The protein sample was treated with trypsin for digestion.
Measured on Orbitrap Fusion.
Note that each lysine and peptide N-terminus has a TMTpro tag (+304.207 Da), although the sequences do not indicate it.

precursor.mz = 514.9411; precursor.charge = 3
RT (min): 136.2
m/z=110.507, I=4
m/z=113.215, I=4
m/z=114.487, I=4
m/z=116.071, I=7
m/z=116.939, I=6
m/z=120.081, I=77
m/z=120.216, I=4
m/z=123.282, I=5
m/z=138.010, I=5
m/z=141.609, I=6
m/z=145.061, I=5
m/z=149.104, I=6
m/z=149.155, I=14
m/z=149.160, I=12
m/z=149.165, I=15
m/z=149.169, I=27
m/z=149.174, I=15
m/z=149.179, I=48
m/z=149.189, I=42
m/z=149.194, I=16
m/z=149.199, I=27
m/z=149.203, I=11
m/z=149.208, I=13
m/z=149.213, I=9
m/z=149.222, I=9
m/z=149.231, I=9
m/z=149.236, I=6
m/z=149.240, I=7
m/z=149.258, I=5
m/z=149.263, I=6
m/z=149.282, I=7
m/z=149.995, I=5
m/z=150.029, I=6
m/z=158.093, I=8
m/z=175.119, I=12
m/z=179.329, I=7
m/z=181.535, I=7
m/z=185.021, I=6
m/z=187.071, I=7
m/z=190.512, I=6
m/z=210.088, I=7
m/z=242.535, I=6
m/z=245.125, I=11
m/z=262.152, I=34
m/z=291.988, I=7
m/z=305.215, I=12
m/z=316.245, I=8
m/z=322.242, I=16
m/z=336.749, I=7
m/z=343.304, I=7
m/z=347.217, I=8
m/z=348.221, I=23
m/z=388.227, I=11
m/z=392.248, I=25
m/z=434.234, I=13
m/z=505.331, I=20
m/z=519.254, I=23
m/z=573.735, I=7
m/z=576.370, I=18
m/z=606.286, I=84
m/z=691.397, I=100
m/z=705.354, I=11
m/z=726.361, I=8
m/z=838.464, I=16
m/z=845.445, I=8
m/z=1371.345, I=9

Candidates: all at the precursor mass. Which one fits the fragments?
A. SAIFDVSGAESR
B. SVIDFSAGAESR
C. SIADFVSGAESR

Choose C, SIADFVSGAESR. How many b and y ions match? 8 for A, 4 for B and 10 for C.

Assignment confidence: 0.99
Peak assignments: 120.081 [immonium F], 145.061 [internal SG], 158.093 [y1-NH3], 175.119 [y1], 187.071 [internal AD], 245.125 [y2-NH3], 262.152 [y2], 305.215 [cleaved tag], 392.248 [b1], 505.331 [b2], 519.254 [y5], 576.370 [b3], 606.286 [y6], 691.397 [b4], 705.354 [y7], 838.464 [b5]